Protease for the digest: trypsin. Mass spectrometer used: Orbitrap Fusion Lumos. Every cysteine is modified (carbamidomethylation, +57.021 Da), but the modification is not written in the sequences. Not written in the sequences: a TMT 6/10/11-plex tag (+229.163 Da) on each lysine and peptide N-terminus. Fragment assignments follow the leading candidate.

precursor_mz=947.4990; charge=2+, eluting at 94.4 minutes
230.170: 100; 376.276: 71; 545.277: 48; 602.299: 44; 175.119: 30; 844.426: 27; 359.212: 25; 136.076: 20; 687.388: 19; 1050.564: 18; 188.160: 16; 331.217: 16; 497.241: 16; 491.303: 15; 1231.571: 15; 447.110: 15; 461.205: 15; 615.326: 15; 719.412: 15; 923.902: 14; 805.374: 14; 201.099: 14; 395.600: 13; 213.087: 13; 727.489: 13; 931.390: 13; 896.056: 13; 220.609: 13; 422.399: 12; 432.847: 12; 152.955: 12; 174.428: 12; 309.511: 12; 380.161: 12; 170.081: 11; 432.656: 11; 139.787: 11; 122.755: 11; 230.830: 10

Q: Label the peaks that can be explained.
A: y1 +K = 376.276 | y2 +D = 491.303 | y4 +EV = 719.412 | y7 +PFS = 1050.564 | b1 +E = 359.212 | b3 +AD = 545.277 | b4 +G = 602.299 | b6 +IE = 844.426 | a1 = 331.217 | int. EPFS = 461.205 | tag ion = 230.170

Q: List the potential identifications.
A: EADGIEPFSEVDK, probability 99%

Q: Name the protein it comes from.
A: Paralemmin-3 (Palm3, A2TJV2), residues 580 to 592.

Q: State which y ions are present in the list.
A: y1, y2, y4 and y7.